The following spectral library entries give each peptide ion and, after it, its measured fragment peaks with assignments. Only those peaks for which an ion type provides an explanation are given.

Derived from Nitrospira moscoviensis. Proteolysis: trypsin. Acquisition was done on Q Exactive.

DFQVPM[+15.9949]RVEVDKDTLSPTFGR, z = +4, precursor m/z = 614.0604
mz 235.11 abund 1.00 [a2];
mz 577.31 abund 0.54 [y5];
mz 664.34 abund 0.53 [y6];
mz 200.14 abund 0.24 [int. QV-CO];
mz 878.47 abund 0.23 [y8];
mz 391.16 abund 0.22 [b3];
mz 263.10 abund 0.20 [b2];
mz 777.43 abund 0.19 [y7];
mz 993.50 abund 0.15 [y9];
mz 175.12 abund 0.13 [y1];
mz 480.26 abund 0.11 [y4];
mz 171.11 abund 0.11 [int. PT-CO];
mz 289.16 abund 0.10 [y5 2+];
mz 181.10 abund 0.07 [int. PT-H2O];
mz 379.21 abund 0.07 [y3];
mz 199.11 abund 0.06 [int. PT];
mz 728.38 abund 0.06 [int. PM[+15.9949]RVEV];
mz 244.13 abund 0.05 [int. DK];
mz 228.14 abund 0.05 [int. QV];
mz 245.09 abund 0.05 [b2-H2O];
mz 561.30 abund 0.05 [y10 2+];
mz 629.31 abund 0.05 [int. PM[+15.9949]RVE];
mz 559.30 abund 0.04 [y5-H2O];
mz 560.29 abund 0.04 [y5-NH3];
mz 276.13 abund 0.04 [int. FQ];
mz 490.23 abund 0.04 [b4];
mz 646.33 abund 0.04 [y6-H2O];
mz 373.15 abund 0.04 [b3-H2O]
Match confidence: 0.99

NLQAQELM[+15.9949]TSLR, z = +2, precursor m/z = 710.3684
mz 200.14 abund 1.00 [a2];
mz 101.07 abund 0.54 [imm. Q];
mz 1000.54 abund 0.51 [y9-CH4SO];
mz 356.19 abund 0.35 [b3];
mz 228.13 abund 0.34 [b2];
mz 175.12 abund 0.25 [y1];
mz 929.51 abund 0.24 [y8-CH4SO];
mz 1064.54 abund 0.24 [y9];
mz 801.45 abund 0.23 [y7-CH4SO];
mz 1128.60 abund 0.21 [y10-CH4SO];
mz 993.50 abund 0.20 [y8];
mz 865.45 abund 0.19 [y7];
mz 476.29 abund 0.18 [y4];
mz 672.41 abund 0.16 [y6-CH4SO];
mz 559.32 abund 0.14 [y5-CH4SO];
mz 736.40 abund 0.14 [y6];
mz 623.32 abund 0.13 [y5];
mz 339.17 abund 0.11 [b3-NH3];
mz 375.24 abund 0.11 [y3];
mz 427.23 abund 0.09 [b4];
mz 288.20 abund 0.06 [y2];
mz 338.18 abund 0.06 [b3-H2O];
mz 587.80 abund 0.06 [y10-H2O 2+];
mz 328.16 abund 0.05 [int. QAQ]
Match confidence: 0.99

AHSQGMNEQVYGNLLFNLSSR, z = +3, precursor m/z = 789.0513
mz 723.38 abund 1.00 [y6];
mz 836.47 abund 0.88 [y7];
mz 1120.61 abund 0.49 [y10];
mz 1283.68 abund 0.48 [y11];
mz 983.40 abund 0.43 [b9];
mz 576.31 abund 0.39 [y5];
mz 209.10 abund 0.33 [b2];
mz 175.12 abund 0.32 [y1];
mz 1082.47 abund 0.28 [b10];
mz 612.26 abund 0.25 [b6];
mz 726.30 abund 0.24 [b7];
mz 349.18 abund 0.24 [y3];
mz 335.14 abund 0.23 [int. YGN];
mz 855.34 abund 0.21 [b8];
mz 949.55 abund 0.20 [y8];
mz 428.17 abund 0.18 [b8 2+];
mz 244.09 abund 0.17 [int. NE];
mz 1063.59 abund 0.17 [y9];
mz 228.13 abund 0.15 [int. QV];
mz 186.09 abund 0.15 [int. QG];
mz 200.14 abund 0.15 [int. QV-CO];
mz 285.16 abund 0.13 [int. GNL];
mz 462.27 abund 0.12 [y4];
mz 240.10 abund 0.12 [int. EQ-H2O];
mz 262.15 abund 0.12 [y2];
mz 1103.59 abund 0.11 [y10-NH3];
mz 172.07 abund 0.11 [int. GN];
mz 1266.65 abund 0.11 [y11-NH3];
mz 481.22 abund 0.10 [b5];
mz 258.11 abund 0.10 [int. EQ];
mz 706.36 abund 0.09 [y6-NH3]
Match confidence: 0.99